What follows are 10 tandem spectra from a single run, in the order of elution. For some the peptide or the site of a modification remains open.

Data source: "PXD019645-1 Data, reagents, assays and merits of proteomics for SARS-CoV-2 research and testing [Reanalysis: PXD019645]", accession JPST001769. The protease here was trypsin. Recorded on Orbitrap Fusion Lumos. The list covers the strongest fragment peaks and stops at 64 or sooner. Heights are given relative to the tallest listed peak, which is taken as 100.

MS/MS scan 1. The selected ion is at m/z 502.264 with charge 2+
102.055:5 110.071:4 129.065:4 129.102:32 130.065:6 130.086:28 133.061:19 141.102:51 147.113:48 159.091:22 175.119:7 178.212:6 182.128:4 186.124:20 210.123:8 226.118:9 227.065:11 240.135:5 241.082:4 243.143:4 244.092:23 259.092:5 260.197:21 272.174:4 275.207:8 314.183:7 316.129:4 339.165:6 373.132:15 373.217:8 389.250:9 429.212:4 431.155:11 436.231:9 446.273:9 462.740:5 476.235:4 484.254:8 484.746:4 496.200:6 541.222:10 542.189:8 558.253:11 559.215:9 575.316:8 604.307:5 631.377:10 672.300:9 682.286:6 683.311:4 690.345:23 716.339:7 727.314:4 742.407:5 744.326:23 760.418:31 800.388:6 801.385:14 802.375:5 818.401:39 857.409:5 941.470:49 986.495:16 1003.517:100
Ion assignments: y1 = 147.11, y2 = 260.20, y4 = 575.32, b2 = 244.09, b4 = 429.21, b6 = 744.33, b7 = 857.41, y1-H2O = 129.10, y1-NH3 = 130.09, y7-H2O^2 = 436.23, b2-NH3 = 227.07, b6-NH3 = 727.31, a6 = 716.34, precursor = 1003.52, Imm-E = 102.06, Imm-W = 159.09
Interpretation: NEKGWELK
Reliability: 40%

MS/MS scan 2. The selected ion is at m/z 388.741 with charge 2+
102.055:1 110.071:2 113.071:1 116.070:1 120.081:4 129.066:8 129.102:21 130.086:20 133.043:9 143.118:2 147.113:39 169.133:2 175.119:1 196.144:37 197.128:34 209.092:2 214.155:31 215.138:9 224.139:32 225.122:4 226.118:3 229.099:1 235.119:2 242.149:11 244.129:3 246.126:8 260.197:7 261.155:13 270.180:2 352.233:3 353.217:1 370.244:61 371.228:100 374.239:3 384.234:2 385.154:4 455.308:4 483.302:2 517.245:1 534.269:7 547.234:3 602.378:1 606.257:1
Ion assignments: -
Interpretation: unknown

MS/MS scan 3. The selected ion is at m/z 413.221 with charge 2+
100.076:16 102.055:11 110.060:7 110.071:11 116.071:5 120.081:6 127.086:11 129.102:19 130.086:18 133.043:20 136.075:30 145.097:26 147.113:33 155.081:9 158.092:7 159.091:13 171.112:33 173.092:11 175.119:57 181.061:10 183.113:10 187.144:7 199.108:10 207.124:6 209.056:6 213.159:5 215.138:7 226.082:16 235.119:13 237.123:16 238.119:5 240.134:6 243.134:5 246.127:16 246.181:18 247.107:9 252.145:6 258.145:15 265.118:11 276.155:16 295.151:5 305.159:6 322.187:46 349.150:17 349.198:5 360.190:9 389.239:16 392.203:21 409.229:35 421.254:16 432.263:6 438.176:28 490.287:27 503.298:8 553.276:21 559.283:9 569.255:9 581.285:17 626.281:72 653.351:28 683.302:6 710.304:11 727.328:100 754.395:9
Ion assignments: y1 = 147.11, y2 = 276.16, y3 = 389.24, y4 = 490.29, y5 = 653.35, y6 = 754.40, b2 = 173.09, y1-H2O = 129.10, y1-NH3 = 130.09, y2-H2O = 258.15, b2-H2O = 155.08, a2 = 145.10, Imm-E = 102.06, Imm-Y = 136.08
Interpretation: ATYTLEK
Reliability: 98%

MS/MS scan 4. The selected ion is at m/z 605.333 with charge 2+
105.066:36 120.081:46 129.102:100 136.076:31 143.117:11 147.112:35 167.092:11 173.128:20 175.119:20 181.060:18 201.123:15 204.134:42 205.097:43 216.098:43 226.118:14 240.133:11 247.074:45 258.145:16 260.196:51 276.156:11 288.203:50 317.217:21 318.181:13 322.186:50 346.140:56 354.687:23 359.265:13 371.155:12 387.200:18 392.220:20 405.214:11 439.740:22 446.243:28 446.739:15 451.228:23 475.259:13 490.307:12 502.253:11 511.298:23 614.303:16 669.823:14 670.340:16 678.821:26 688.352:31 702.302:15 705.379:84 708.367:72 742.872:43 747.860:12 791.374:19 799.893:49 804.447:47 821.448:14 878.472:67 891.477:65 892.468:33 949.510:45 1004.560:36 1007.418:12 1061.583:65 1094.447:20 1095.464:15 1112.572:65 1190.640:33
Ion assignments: -
Interpretation: no reliable match

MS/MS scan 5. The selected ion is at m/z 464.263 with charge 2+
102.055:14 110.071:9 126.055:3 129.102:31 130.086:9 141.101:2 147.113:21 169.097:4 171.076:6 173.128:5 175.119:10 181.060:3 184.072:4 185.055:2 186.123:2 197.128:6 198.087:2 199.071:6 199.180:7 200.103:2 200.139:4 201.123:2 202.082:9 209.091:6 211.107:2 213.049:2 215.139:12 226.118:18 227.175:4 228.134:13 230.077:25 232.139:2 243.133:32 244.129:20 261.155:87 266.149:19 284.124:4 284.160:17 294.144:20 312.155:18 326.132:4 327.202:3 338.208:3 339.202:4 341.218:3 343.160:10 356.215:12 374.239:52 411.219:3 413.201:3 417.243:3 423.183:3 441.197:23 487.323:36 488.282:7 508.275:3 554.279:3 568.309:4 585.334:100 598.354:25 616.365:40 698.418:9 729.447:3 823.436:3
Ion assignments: -
Interpretation: none found

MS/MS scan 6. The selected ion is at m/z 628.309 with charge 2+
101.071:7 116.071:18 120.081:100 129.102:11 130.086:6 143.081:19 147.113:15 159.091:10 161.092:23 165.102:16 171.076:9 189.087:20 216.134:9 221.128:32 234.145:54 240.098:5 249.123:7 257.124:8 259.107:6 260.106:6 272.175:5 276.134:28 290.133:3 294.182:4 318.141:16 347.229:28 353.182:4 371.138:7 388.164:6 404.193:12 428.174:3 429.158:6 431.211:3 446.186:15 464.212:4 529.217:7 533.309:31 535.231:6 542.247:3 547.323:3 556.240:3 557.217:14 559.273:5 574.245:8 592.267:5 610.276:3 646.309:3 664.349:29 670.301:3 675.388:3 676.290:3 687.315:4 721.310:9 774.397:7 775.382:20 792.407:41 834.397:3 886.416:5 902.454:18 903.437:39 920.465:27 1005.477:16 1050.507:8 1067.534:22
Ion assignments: -
Interpretation: not identified

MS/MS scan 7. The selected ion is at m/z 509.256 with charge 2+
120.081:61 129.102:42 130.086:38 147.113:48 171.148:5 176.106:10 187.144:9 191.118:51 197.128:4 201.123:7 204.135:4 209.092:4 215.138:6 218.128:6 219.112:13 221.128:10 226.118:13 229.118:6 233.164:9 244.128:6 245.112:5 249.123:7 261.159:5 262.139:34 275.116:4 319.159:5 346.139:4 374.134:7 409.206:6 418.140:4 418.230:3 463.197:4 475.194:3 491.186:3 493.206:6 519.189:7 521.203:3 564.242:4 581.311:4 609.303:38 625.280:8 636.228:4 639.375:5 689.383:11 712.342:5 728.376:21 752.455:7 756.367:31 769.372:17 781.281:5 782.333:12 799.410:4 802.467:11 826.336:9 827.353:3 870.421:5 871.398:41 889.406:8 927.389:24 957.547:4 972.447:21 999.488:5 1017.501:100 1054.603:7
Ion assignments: -
Interpretation: none found

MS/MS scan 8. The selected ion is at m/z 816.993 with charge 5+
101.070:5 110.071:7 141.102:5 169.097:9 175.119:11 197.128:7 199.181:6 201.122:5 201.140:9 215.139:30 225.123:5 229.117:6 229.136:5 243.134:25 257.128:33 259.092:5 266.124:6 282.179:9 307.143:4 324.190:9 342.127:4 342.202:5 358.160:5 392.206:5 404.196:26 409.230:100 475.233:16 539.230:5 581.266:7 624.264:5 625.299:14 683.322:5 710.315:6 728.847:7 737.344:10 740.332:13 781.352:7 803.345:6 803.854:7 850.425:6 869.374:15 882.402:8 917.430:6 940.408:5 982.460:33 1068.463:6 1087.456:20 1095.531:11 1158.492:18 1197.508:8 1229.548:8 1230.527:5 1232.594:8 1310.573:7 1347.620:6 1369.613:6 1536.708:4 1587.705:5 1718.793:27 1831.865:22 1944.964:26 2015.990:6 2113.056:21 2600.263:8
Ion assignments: -
Interpretation: none found

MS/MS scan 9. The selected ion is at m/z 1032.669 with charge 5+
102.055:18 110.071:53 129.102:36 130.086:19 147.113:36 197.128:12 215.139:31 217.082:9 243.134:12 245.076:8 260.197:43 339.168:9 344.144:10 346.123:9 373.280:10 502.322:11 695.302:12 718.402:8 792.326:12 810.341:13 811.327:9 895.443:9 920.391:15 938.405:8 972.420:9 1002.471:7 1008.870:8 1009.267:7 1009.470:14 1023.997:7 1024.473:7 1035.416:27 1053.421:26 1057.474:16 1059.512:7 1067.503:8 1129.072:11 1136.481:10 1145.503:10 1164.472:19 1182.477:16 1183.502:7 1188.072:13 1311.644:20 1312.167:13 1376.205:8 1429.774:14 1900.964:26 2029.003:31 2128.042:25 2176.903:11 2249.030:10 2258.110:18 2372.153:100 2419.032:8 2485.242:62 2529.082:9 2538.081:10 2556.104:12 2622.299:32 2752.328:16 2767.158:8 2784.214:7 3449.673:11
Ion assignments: -
Interpretation: no confident match

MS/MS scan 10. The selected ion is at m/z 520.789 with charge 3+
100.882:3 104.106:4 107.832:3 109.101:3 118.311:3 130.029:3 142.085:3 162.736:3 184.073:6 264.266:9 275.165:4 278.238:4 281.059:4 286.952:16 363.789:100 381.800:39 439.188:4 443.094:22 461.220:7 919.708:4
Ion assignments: -
Interpretation: no reliable match